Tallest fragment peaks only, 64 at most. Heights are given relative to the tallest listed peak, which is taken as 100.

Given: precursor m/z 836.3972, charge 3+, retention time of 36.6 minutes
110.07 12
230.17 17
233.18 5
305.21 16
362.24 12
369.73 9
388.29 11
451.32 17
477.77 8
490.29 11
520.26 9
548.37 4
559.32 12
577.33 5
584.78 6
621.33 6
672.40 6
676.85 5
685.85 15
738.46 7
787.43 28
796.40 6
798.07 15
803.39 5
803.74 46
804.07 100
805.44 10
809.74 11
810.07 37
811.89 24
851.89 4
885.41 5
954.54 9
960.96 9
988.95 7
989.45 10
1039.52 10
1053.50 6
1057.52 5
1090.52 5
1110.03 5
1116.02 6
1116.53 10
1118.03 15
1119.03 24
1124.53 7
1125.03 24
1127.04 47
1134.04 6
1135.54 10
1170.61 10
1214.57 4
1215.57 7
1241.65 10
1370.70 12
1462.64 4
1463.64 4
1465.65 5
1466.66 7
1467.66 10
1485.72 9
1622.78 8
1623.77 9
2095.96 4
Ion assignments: immonium H (110.07) | cleaved tag (305.21) | b1 (362.24) | y3(2+) (369.73) | y1 (451.32) | y5(2+) (477.77) | b2 (490.29) | b7-98(2+) (520.26) | b3-98 (559.32) | b8-98(2+) (584.78) | y8(2+) (621.33) | b4-98 (672.40) | y9-18(2+) (676.85) | y9(2+) (685.85) | y3 (738.46) | b5-98 (787.43) | y11-17(2+) (803.39) | prec-98(3+) (803.74) | prec-98(3+) isotope (804.07) | y11(2+) (811.89) | b5 (885.41) | y5 (954.54) | b7-98 (1039.52) | y7 (1170.61) | y8 (1241.65) | y9 (1370.70) | y10 (1485.72) | y11 (1622.78) | y11 isotope (1623.77)
Sequences that fit: {"(tmtpro)-GQS(ph)LDHDEASESEMRK(tmtpro)": "99%"}
Mods: a TMTpro tag on the N-terminus, phosphorylation on S3 and a TMTpro tag on K16
Monoisotopic mass: 2506.1656 Da
Intensity explained: 54%
Source protein: Smoothelin-like protein 2 (SMTNL2, Q2TAL5)
Protein positions: 132-147
Protein's organism: Homo sapiens
Measured neutral mass: 2506.170 Da
Residues whose order the peaks leave open: S3-D5, S10-E11, S12-E13, M14-R15

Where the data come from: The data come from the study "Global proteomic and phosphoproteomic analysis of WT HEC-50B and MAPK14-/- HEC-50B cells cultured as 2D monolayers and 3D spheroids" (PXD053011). Biological source: Homo sapiens. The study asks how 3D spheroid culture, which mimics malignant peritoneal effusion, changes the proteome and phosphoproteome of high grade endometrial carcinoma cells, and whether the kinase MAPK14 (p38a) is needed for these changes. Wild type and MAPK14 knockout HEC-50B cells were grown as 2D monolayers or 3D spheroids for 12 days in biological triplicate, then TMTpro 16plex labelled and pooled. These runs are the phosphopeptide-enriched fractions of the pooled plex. Recorded for this sample: strain: HEC-50B; material: cells; time: 12 days culture; extract: phosphopeptides (Fe-NTA enrichment); mixed conditions: wild type and MAPK14 knockout, 2D monolayer and 3D spheroid; fraction: 4. Digestion protease: trypsin. Mass spectrometer Orbitrap Exploris 480, fragmentation HCD.